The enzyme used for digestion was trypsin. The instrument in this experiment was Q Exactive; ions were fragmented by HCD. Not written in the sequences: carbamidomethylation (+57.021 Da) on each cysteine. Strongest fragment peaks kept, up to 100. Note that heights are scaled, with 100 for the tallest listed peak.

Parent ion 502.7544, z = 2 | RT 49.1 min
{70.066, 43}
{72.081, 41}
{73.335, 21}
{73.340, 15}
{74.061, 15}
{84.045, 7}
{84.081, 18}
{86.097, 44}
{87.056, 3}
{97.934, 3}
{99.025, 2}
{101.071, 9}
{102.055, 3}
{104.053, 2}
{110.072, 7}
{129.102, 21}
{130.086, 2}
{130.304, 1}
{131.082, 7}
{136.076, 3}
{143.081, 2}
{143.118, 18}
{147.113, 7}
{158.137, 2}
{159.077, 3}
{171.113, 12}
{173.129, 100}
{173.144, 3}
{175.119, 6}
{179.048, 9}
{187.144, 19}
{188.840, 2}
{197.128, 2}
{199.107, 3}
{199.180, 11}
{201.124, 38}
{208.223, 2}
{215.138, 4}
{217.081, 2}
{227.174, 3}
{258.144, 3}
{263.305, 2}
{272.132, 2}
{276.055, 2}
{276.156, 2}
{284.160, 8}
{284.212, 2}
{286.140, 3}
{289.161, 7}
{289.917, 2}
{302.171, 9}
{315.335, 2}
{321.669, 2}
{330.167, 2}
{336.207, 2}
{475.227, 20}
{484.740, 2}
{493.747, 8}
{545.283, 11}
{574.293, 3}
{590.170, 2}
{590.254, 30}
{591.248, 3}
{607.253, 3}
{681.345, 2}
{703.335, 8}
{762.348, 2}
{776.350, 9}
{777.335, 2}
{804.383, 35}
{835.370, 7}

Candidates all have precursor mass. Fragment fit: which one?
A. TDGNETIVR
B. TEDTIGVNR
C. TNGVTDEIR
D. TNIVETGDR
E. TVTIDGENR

TVTIDGENR, choice E.

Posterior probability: 0.99
Fragment annotation: {"72.08": "imm. V", "74.06": "a1", "84.05": "imm. E-18", "86.10": "imm. L/I", "87.06": "imm. N", "102.06": "imm. E", "173.13": "a2", "175.12": "y1", "187.14": "int TI-28", "197.13": "int TI-18", "201.12": "b2", "215.14": "int TI", "272.13": "y2-17", "284.16": "b3-18", "286.14": "int IDG", "289.16": "y2", "302.17": "b3", "330.17": "int TID", "475.23": "y4", "493.75": "prec-18^2+", "590.25": "y5", "703.34": "y6", "804.38": "y7"}